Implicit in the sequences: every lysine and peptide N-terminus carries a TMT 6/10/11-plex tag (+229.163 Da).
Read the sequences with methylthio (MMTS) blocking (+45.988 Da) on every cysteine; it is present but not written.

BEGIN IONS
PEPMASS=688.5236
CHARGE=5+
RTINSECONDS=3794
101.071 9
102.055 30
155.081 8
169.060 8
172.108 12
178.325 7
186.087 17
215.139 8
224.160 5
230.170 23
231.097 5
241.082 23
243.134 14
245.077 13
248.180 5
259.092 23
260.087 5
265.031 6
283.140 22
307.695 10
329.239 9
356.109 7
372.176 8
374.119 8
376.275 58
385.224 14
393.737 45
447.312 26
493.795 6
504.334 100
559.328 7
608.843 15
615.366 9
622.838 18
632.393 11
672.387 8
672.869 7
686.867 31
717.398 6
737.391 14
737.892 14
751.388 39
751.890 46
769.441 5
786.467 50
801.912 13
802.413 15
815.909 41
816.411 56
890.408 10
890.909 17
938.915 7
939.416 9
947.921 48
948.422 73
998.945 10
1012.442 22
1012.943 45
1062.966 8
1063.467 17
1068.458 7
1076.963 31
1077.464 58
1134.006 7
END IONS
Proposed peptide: VTEGTIREEQEECDEELEEEPGQGAK
How sure: 99%
Modified residues: only the fixed ones; Chemical formula: C135[13C]8H230N34[15N]2O57S2; Precursor error: -1.2 ppm; Matched intensity: 87%; Order not fixed by the main ion series: T2-E3, G4-T5, I6-R7, L17-E20, P21-G22
Identified fragments:
| m/z | ion |
|---|---|
| 376.28 | y1 |
| 447.31 | y2 |
| 224.16 | y2(2+) |
| 504.33 | y3 |
| 632.39 | y4 |
| 786.47 | y6 |
| 393.74 | y6(2+) |
| 329.24 | b1 |
| 559.33 | b3 |
| 717.40 | b5 |
| 493.80 | b7(2+) |
| 622.84 | b9(2+) |
| 686.87 | b10(2+) |
| 751.39 | b11(2+) |
| 815.91 | b12(2+) |
| 890.41 | b13(2+) |
| 947.92 | b14(2+) |
| 1012.44 | b15(2+) |
| 1076.96 | b16(2+) |
| 615.37 | y4-NH3 |
| 672.39 | y5-NH3 |
| 769.44 | y6-NH3 |
| 385.22 | y6-NH3(2+) |
| 938.92 | b14-H2O(2+) |
| 939.42 | b14-NH3(2+) |
| 1068.46 | b16-NH3(2+) |
| 155.08 | int PG |
| 186.09 | int GQ |
| 215.14 | int TI |
| 231.10 | int TE |
| 241.08 | int EE-H2O |
| 243.13 | int EL |
| 245.08 | int DE |
| 259.09 | int EE |
| 265.03 | int CD |
| 283.14 | int PGQ |
| 356.11 | int DEE-H2O |
| 372.18 | int EEL |
| 374.12 | int DEE |
| 101.07 | immonium Q |
| 102.06 | immonium E |
| 230.17 | whole tag |
| 751.89 | b11(2+) 13C |
| 816.41 | b12(2+) 13C |
| 890.91 | b13(2+) 13C |
| 948.42 | b14(2+) 13C |
| 1012.94 | b15(2+) 13C |
| 1077.46 | b16(2+) 13C |

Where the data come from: In terms of species, the sample is from Mus musculus. Experimental condition: strain: C57BL/6J; material: quadriceps muscle; extract: TiO2 phosphopeptide enrichment (acetyl-lysine flow-through); sex: female; mixed groups: young, aged, aged + Corylin, pooled reference. Enzyme used for proteolysis: trypsin. Data acquired on Orbitrap Fusion Lumos.